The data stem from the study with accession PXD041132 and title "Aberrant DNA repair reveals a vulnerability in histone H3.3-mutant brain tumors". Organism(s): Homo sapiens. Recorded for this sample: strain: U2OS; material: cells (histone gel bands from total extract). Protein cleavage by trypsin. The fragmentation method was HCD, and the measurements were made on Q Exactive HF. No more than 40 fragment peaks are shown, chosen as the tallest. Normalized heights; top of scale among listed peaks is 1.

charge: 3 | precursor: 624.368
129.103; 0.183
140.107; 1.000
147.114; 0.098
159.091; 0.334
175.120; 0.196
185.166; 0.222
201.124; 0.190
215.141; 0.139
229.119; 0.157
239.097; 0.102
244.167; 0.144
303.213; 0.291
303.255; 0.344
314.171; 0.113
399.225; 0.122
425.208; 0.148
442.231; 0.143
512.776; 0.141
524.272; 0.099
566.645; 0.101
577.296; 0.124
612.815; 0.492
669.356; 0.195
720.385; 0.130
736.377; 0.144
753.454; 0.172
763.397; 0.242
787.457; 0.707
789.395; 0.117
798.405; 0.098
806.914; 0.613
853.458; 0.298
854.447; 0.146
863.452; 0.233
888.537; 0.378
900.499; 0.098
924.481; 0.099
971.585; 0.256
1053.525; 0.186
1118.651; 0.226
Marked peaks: 147.114 (y1); 787.457 (y7); 971.585 (y8); 1118.651 (y9); 753.454 (b6); 129.103 (y1-H2O); 185.166 (a2)
ID: IVQEK[Propionyl]VFK[Propionyl]GLDLLEK
Reliability: 35%
Neutral mass: 1870.082 Da